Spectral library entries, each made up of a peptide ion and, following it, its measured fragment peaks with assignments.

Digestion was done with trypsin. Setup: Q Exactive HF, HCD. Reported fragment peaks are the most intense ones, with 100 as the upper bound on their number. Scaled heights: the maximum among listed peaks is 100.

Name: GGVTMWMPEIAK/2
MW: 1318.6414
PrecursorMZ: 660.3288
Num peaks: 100
101.071 11
102.055 5 Imm-E
104.053 11 Imm-M
110.072 12
115.051 3 b2
115.087 3
119.050 4
120.081 47
129.103 27 y1-18
130.087 13 y1-17
133.061 18
136.076 100
141.103 5
143.118 5
147.113 35 y1
157.097 16
157.109 3
159.092 27 Imm-W
169.097 5
171.113 4
173.092 4
173.129 5
175.119 16
179.621 3
181.061 3
183.113 4
183.149 4
185.093 4
185.129 4
185.165 4
186.124 5 a3
187.144 4
191.118 23
197.129 4
199.181 12
200.140 3 y2-18
201.087 10
201.123 30 y2-17
205.101 19
211.144 4
214.119 28 b3
215.085 3
215.139 4
216.098 6
217.082 14
218.150 6 y2
219.113 15
227.103 20
227.176 3
229.119 4
231.097 4
233.095 5
235.144 6
243.134 4
244.093 5
245.077 18
246.091 3
249.159 3
252.134 5
258.145 10 internal GVT
263.139 4
278.153 5
290.133 3
290.150 5
297.156 21 b4-18
302.665 46
302.686 8
312.191 3
315.166 24 b4
318.127 12
329.126 4
331.235 16 y3
333.213 3
335.174 4
340.187 26 internal PEI
352.198 4
353.181 6
355.161 3
370.209 11
378.164 4
411.223 5 internal PEIA
419.176 11 internal TMW
425.221 4
428.196 4 b5-18
556.359 4
557.329 79 y5
560.339 3
584.351 19
688.371 35 y6
719.423 6
728.342 3
747.417 10
772.493 5
806.446 5
818.391 3
843.473 5
845.432 5
874.451 53 y7
1005.488 16 y8
1106.540 13 y9
Reliability: very strong

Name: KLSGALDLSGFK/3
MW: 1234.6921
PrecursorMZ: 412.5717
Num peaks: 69
110.072 27
112.088 3
120.081 100 Imm-F
120.540 2
127.087 2
129.102 52 y1-18
130.065 4
130.087 25 y1-17
130.685 2
132.081 4
136.076 13
143.045 4
145.061 4 internal SG
147.113 46 y1
155.118 4
159.076 2
159.092 9
164.484 2
164.605 2
166.086 10
169.134 2
173.129 4 internal LS-28
175.119 10
177.103 4
183.113 4 internal LS-18
187.087 4
191.118 3
199.109 2
201.123 23 internal LS
214.684 8
214.696 6
219.149 5
229.119 12 internal LD
233.165 3
234.144 2
242.187 3 b2
246.182 5
247.144 4
267.149 9
274.119 23
276.171 3 y2-18
277.155 4 y2-17
294.181 14 y2
299.171 3
302.114 5
302.662 14
302.682 7
329.183 3 internal LSGA
329.219 3 b3
345.226 3
351.204 18 y3
377.368 2
409.247 3
429.282 12 a5
436.962 2
438.235 46 y4
444.210 4
457.277 38 b5
517.140 2
522.330 12
551.321 18 y5
559.263 3
570.361 5 b6
648.338 4 y6-18
666.348 31 y6
685.388 22 b7
906.000 3
1236.505 2
1244.172 3
Reliability: very strong